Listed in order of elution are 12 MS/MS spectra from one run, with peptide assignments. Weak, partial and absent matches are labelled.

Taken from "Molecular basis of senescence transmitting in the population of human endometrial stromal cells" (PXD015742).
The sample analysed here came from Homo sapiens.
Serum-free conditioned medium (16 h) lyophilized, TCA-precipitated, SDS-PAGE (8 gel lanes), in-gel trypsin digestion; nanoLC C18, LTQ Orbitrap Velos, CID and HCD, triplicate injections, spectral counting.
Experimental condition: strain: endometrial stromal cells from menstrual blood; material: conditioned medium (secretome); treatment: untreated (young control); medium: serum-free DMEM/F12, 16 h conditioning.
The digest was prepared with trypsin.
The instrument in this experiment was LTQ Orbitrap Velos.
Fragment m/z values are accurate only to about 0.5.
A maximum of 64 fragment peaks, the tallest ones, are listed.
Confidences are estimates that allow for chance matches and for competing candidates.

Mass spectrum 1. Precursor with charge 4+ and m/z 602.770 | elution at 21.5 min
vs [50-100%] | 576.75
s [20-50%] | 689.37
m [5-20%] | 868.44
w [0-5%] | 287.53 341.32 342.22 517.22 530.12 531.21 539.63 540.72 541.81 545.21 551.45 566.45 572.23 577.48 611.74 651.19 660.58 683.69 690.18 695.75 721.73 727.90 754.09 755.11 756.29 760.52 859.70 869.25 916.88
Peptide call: VATSTDPSC[+57.0215]SGFAPPDFNHC[+57.0215]LK [low, 60%]
Matched peaks: 689.37 is b14^2; 341.32 is b4-H2O

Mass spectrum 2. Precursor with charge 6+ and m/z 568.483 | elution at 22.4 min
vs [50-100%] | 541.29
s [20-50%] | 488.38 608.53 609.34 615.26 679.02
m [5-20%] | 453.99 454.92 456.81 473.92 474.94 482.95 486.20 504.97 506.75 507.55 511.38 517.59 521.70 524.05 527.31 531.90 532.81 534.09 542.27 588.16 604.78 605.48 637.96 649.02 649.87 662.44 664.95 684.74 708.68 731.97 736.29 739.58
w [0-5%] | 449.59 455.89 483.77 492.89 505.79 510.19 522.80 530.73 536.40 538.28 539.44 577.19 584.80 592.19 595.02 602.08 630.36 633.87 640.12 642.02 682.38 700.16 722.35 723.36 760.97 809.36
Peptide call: GLLGGVAHTLQKTLQTTISAVTWAPAAVLGM[+15.9949]AGR [low, 50%]
Matched peaks: 608.53 is y12^2

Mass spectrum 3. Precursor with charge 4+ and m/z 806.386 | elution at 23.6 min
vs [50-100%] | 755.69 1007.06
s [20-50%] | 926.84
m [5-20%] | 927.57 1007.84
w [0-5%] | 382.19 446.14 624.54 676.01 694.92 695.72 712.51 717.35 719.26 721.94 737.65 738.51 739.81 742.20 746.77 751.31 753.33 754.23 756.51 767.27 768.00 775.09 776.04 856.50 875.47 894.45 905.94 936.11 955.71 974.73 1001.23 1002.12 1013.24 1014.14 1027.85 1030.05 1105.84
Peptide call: HEDGTQSDSEDPLAKAASAAGVPLEASGEQVR [low, 45%]
Matched peaks: 875.47 is y8; 755.69 is b7; 737.65 is b7-H2O; 738.51 is b7-H2O+i; 756.51 is b7+i

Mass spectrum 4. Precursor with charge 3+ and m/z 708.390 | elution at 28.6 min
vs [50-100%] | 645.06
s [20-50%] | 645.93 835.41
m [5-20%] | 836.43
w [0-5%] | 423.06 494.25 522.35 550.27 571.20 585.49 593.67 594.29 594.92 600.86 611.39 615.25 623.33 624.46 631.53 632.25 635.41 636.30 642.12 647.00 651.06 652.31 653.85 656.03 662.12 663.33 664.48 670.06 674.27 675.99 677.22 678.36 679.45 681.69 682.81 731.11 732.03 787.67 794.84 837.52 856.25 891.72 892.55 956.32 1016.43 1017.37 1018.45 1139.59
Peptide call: VLEAHLGDPKPRPLPAC[+57.0215]PR [high, 90%]
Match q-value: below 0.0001; Species: Homo sapiens; Stretches of unproven order: V1-L2, E3-A4, G7-D8, P9-R19
Matched peaks: 645.06 is y11^2; 731.11 is y13^2; 787.67 is y14^2; 856.25 is y15^2; 956.32 is y17^2; 663.33 is b6; 835.41 is b8; 836.43 is b8+i

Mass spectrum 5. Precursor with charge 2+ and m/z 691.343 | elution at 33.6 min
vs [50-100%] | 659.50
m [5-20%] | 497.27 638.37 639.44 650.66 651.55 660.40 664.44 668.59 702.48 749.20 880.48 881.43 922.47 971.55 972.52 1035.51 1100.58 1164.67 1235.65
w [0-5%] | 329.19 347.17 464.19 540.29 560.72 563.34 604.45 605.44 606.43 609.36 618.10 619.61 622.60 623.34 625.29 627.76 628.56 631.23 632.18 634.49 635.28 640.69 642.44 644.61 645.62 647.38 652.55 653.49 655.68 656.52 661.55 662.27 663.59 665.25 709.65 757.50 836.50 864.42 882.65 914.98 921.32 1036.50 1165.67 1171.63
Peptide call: RLGM[+15.9949]IDAFDEAK [high, 90%]
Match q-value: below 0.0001; Species: Homo sapiens; Stretches of unproven order: R1-D6, F8-D9
Matched peaks: 347.17 is y3; 609.36 is y5; 702.48 is b6; 1035.51 is b9; 1164.67 is b10; 1235.65 is b11; 1036.50 is b9+i; 1165.67 is b10+i

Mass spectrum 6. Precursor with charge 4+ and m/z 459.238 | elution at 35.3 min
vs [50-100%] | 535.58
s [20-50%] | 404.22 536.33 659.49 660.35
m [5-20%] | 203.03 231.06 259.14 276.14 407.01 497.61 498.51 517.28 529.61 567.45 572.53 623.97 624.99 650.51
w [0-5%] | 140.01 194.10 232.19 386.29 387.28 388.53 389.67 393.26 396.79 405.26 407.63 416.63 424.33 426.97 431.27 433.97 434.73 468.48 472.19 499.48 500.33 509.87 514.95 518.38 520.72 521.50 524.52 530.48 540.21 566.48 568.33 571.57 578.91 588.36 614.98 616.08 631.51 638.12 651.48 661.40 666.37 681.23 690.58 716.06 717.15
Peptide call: ALSMSLSSDILSGAPTAGR [low, 50%]
Matched peaks: 404.22 is y4; 529.61 is y11^2; 572.53 is y6 or y12^2; 405.26 is y4+i

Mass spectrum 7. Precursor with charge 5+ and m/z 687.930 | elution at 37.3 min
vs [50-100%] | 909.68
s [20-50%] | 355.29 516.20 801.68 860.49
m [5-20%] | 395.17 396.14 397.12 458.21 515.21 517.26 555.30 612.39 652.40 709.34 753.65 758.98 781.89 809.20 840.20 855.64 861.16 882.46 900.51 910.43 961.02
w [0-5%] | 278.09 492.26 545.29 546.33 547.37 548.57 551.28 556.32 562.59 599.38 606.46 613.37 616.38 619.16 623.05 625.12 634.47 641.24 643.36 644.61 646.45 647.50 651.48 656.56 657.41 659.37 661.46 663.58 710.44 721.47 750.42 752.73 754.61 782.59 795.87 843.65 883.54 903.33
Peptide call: SAGESFMIC[+57.0215]GTLYVTNSHLTGAKVYYSYSTK [low, 60%]
Matched peaks: 709.34 is b13^2

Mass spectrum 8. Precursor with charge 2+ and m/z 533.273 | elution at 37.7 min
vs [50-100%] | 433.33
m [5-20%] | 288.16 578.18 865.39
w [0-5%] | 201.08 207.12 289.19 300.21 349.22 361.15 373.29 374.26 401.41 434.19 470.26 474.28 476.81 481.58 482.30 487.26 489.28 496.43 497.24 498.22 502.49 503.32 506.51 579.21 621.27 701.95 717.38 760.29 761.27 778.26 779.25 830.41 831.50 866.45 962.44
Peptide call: SLSLTSENSK [high, 85%]; or LSPFM[+15.9949]ADIR [very low, 5%]
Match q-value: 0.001; Species: Homo sapiens; Stretches of unproven order: S1-L2, L4-K10
Matched peaks (first sequence): 778.26 is y7; 865.39 is y8; 433.33 is y8^2; 288.16 is b3; 760.29 is y7-H2O; 779.25 is y7+i; 866.45 is y8+i

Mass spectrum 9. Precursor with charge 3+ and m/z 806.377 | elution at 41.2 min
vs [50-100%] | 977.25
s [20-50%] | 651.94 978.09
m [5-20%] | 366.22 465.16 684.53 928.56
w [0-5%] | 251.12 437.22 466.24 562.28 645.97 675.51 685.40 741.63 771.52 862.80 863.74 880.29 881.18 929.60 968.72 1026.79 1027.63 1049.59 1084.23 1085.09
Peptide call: IHNGERPFVC[+57.0215]NDC[+57.0215]GKAFMHK [high, 90%]; or SYDVPPPPMEPDHPFYSNISK [very low, 5%]
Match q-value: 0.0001; Species: Homo sapiens; Stretches of unproven order: I1-H2, N3-V9, C10-A16, F17-K20
Matched peaks (first sequence): 684.53 is y11^2; 1084.23 is y18^2; 928.56 is b16^2

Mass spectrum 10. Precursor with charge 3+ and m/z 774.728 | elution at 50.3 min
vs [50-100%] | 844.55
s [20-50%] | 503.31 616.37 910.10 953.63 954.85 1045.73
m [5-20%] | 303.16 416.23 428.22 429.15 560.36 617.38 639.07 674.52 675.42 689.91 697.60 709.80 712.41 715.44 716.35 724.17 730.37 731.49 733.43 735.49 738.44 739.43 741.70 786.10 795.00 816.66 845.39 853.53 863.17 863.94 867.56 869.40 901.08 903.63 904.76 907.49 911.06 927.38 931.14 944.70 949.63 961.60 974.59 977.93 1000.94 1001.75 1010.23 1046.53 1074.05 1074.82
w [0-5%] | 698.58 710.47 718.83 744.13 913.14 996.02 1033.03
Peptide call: AFLEVNEEGSEAAASTVISIAGR via the M+1 peak [high, 90%]
Stretches of unproven order: A1-E4, N6-A12, A21-G22
Matched peaks: 303.16 is y3; 416.23 is y4; 503.31 is y5; 616.37 is y6; 715.44 is y7; 816.66 is y8; 903.63 is y9; 974.59 is y10; 931.14 is y19^2; 560.36 is b5; 639.07 is b12^2; 709.80 is b14^2; 853.53 is b17^2; 910.10 is b18^2; 953.63 is b19^2; 1074.05 is b22^2; 795.00 is b16-H2O^2; 844.55 is b17-H2O^2; 674.52 is b13^2 or b6; 1045.73 is b21^2 or y11; 617.38 is y6+i; 904.76 is y9+i

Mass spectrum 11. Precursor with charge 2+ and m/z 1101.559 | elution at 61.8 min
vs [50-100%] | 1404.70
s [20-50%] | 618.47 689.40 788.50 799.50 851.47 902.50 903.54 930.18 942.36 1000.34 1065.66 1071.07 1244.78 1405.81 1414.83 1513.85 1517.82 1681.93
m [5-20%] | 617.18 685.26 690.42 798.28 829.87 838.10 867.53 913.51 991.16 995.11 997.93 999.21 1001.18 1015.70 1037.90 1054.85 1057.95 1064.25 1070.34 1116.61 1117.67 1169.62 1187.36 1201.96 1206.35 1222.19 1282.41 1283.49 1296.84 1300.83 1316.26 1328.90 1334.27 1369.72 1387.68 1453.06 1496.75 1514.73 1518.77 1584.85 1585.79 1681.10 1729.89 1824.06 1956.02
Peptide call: SDVGYYIC[+57.0215]QTLNVAGSIITK [very high, 99%]
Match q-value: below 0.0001; Species: Homo sapiens; Stretches of unproven order: S1-Y5, G15-K20
Matched peaks: 618.47 is y6; 689.40 is y7; 788.50 is y8; 902.50 is y9; 1015.70 is y10; 1116.61 is y11; 1244.78 is y12; 1404.70 is y13; 1517.82 is y14; 1681.10 is y15; 685.26 is b6; 798.28 is b7; 1187.36 is b10; 1414.83 is b12; 1513.85 is b13; 1584.85 is b14; 1387.68 is y13-NH3; 1169.62 is b10-H2O; 1496.75 is b13-NH3; 690.42 is y7+i; 903.54 is y9+i; 1117.67 is y11+i; 1405.81 is y13+i; 1514.73 is b13+i; 1518.77 is y14+i; 1585.79 is b14+i

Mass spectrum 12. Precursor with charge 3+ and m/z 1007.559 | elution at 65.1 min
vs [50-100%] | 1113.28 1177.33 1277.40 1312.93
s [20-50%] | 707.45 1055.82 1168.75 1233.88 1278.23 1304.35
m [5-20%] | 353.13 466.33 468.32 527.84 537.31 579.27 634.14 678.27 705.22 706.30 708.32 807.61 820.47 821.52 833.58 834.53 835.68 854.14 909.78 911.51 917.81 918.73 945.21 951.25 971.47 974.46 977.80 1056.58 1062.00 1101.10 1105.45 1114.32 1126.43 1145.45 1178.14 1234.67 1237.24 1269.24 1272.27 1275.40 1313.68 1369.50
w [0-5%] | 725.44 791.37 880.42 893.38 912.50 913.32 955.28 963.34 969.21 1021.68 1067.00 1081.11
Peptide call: VALLASLQDGAFQNALM[+15.9949]ISQLLPVLNHK [high, 90%]
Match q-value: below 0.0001; Species: Homo sapiens; Stretches of unproven order: V1-A2, G10-Q13, N14-L16, I18-L21, P23-K28
Matched peaks: 707.45 is y6; 820.47 is y7; 705.22 is y12^2; 854.14 is y15^2; 1055.82 is y19^2; 1113.28 is y20^2; 1177.33 is y21^2; 1233.88 is y22^2; 1277.40 is y23^2; 1312.93 is y24^2; 951.25 is y26^3; 468.32 is b5; 911.51 is b9; 880.42 is b17^2; 1101.10 is b21^2; 537.31 is b6-H2O; 971.47 is b19-H2O^2; 708.32 is y6+i; 821.52 is y7+i